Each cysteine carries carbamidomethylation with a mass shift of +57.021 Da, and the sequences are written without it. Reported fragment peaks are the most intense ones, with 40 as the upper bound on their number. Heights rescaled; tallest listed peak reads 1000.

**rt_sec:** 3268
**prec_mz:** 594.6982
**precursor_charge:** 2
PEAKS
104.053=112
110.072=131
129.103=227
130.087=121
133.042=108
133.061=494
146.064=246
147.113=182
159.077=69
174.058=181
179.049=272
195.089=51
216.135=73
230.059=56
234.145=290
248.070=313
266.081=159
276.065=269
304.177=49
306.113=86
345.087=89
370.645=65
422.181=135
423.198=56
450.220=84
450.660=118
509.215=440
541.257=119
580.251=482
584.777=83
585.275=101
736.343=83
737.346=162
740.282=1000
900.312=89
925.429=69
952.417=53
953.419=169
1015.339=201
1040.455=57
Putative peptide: [+42.0106]-MDCCASRSC (prob. 99%)
Modifications: acetylation on the N-terminus; Theoretical neutral mass: 1187.3828 Da; Error: -0.8 ppm; Species: Homo sapiens; Order not shown by the fragments: none
Ion assignments:
y6 740.282
y5 580.251
y4 509.215
y2-H2O 248.070
y1 179.049
int DC 276.065
a1 146.064
y8 1015.339
b1 174.058
y2 266.081
y3 422.181
y7^2 450.660
Imm-M 104.053
Imm-C(cam) 133.042
y7 900.312
int AS 159.077
y6^2 370.645

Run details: This sample is of Homo sapiens origin. Sample details: material: colorectal tissue, microdissected cells (FFPE); clinical group: cancer. For these spectra the fragmentation method was HCD.